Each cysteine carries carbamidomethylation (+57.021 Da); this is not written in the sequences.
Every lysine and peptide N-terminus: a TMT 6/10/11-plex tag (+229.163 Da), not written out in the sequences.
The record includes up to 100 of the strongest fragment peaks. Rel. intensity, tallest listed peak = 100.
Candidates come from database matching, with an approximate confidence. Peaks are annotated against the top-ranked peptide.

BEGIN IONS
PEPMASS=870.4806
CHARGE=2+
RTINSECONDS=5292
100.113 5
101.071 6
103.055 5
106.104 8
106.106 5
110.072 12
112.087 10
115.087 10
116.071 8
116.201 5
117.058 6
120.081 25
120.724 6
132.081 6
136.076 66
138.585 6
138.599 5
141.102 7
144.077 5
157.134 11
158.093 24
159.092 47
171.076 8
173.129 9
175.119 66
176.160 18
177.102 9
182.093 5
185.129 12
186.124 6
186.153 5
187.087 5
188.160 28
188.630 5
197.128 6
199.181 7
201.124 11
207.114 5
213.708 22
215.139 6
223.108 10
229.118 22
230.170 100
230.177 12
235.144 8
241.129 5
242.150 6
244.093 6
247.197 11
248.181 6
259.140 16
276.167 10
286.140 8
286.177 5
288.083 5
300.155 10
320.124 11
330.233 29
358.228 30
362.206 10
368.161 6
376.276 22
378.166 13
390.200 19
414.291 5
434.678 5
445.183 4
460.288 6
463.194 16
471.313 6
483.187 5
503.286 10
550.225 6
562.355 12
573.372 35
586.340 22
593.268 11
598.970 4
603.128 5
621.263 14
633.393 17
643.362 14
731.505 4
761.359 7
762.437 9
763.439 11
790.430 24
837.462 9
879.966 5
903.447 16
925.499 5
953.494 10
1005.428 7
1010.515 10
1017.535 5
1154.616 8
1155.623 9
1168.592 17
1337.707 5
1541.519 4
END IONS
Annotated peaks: 175.119 is y1 +R | 276.167 is y2 +T | 460.288 is y4 +AI | 573.372 is y5 +L | 1154.616 is y10 | 358.228 is b1 +Q | 471.313 is b2 +L | 586.340 is b3 +D | 643.362 is b4 +G | 790.430 is b5 +F | 953.494 is b6 +Y | 158.093 is y1-NH3 | 259.140 is y2-NH3 | 330.233 is a1 | 762.437 is a5 | 925.499 is a6 | 286.140 is LDG internal | 286.177 is AIT internal | 300.155 is DLA internal | 320.124 is DGF internal | 368.161 is GFY internal | 378.166 is YVD internal | 483.187 is DGFY internal | 101.071 is immonium Q | 112.087 is immonium R-NH3 | 120.081 is immonium F | 136.076 is immonium Y | 230.170 is tag ion | 1155.623 is y10 iso1
Top candidate: QLDGFYVDLAITR 0.99
Chemical formula: C77[13C]4H127N18[15N]O23
Precursor error: +0.6 ppm
Cleavages seen: 10 of 12
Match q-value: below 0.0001
Protein: RH42110p (Dmel\CG11123, Q7JX95)
Taxon: Drosophila melanogaster

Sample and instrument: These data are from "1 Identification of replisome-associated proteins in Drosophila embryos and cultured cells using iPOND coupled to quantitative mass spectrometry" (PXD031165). The sample was prepared from Drosophila melanogaster. The sample: material: whole embryos; time: 3-5 h after egg laying (post-MZT); extract: iPOND streptavidin pull-down of EdU-labelled nascent chromatin; multiplexed conditions: EdU pulse and thymidine chase replicates. Protease used: trypsin. Fragmentation by HCD.